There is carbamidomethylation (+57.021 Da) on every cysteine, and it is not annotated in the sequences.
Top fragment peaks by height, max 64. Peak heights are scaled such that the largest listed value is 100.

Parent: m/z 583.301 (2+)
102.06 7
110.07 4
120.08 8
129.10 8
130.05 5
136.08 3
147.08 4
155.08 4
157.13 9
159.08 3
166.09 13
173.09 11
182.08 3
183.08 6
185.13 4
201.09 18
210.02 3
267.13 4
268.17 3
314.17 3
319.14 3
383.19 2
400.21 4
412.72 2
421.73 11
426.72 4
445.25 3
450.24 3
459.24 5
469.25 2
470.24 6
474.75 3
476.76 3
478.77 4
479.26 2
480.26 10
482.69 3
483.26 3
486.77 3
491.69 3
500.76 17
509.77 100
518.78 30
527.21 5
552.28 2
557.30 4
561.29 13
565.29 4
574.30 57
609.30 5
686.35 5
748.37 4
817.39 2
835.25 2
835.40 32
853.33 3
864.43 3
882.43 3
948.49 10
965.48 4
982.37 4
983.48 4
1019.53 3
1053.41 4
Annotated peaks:
574.30,parent-H2O++
835.40,y7-NH3
518.78,y9++
201.09,b2
500.76,b9++
166.09,y1
421.73,b7++
173.09,a2
948.49,y8-NH3
480.26,y4
157.13,int AI-CO
120.08,imm F
102.06,a1
183.08,b2-H2O
609.30,y5
686.35,b6
185.13,int AI
983.48,b9-NH3
267.13,y2
748.37,y6-NH3
426.72,y7++
450.24,b8++
483.26,y8++
159.08,int GT
882.43,b8-NH3
314.17,b3
474.75,y8-NH3++
1019.53,y9-NH3
383.19,b4-H2O
412.72,b7-H2O++
Putative IDs:
* EAISRERGTF: 99%
Modifications: none | Elemental formula: C49H80N16O17 | Protein match: Medium-chain acyl-CoA ligase ACSF2, mitochondrial (ACSF2, Q96CM8) | Residues: 343-352 | Organism: Homo sapiens | Stretches of unproven order: S4-R5

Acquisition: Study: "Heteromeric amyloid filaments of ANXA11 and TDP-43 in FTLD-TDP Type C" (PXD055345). Biological source: Homo sapiens. Recorded for this sample: material: prefrontal cortex, sarkosyl-insoluble filament extract; clinical group: FTLD-TDP type C; extract: sarkosyl-insoluble, chymotrypsin digest; fraction: 1. Digestion was done with chymotrypsin. Spectra were recorded on Q Exactive Plus using HCD fragmentation.